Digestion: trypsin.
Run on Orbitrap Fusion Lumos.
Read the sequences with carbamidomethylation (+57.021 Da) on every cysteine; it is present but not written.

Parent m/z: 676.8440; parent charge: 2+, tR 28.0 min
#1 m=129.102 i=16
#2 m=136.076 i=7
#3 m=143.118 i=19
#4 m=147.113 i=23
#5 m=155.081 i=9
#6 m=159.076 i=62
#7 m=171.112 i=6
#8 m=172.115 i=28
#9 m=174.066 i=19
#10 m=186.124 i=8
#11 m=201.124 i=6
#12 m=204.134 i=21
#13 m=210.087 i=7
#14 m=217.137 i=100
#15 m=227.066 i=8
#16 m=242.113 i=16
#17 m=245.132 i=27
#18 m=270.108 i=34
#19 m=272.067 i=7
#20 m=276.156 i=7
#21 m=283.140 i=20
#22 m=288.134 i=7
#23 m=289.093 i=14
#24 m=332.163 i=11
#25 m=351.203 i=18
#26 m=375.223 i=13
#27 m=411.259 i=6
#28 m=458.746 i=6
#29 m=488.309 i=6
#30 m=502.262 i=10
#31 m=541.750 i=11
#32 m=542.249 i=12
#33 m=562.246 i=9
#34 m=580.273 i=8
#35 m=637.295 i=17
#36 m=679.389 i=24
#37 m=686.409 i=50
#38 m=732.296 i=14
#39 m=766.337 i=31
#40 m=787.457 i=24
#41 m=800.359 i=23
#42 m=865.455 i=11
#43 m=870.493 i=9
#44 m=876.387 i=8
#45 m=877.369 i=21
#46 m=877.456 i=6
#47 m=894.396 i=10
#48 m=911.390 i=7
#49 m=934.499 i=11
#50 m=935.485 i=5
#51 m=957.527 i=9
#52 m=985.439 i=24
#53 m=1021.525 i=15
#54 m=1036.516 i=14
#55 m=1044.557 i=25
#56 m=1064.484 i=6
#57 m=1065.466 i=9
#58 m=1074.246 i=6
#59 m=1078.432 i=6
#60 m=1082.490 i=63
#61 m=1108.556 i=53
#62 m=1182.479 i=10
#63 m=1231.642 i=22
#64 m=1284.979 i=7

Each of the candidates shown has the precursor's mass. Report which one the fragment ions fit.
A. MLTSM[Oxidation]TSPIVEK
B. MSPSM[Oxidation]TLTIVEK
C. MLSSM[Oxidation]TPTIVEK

Option C: MLSSM[Oxidation]TPTIVEK. b and y ions matched to peaks: 6 for A, 4 for B and 11 for C.

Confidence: 99%
Fragment matches:
  217.137 a2
  1108.556 y10
  686.409 y6
  245.132 b2
  1044.557 y10-CH4SO
  787.457 y7
  147.113 y1
  129.102 y1-H2O
  1021.525 y9
  375.223 y3
  934.499 y8
  332.163 b3
  502.262 y9-H2O++
  957.527 y9-CH4SO
  870.493 y8-CH4SO
  276.156 y2
  458.746 y8-H2O++
  488.309 y4
  411.259 PTIV internal